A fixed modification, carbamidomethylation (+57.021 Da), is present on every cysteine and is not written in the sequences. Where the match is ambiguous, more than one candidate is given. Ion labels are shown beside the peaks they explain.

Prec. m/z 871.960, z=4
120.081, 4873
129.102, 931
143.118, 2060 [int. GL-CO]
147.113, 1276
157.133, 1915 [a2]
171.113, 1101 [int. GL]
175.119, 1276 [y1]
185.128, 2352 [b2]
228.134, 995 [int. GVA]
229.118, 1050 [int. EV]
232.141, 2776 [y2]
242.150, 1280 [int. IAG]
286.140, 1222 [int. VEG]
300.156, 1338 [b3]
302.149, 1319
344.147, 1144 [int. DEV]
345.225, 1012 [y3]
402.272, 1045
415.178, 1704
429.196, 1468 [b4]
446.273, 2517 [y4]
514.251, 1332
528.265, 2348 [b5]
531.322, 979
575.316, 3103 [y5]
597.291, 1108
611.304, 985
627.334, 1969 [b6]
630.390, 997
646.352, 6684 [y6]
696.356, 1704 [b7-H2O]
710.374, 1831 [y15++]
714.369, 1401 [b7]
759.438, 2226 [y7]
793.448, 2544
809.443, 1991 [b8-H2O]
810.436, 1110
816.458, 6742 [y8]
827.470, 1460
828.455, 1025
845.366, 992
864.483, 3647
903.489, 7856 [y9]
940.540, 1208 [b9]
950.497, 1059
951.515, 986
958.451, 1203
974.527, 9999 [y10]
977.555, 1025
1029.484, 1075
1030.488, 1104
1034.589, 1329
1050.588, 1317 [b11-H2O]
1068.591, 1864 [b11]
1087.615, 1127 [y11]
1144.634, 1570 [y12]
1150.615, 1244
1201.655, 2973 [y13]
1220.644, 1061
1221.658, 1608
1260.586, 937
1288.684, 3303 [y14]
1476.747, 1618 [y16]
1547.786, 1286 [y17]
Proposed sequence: IADEVVSIIAGLAATEVEGVAGMSGGIASGIAETLGR - firm
Molecular formula: C149H254N40O53S | Bond coverage: 25 of 36 | Measured neutral mass: 3483.811 Da | Stretches of unproven order: I1-A2, A10-G11, L12-V20

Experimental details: Proteins were subjected to digestion with trypsin. The peptide ions were fragmented by HCD; the mass spectrometer was Q Exactive HF.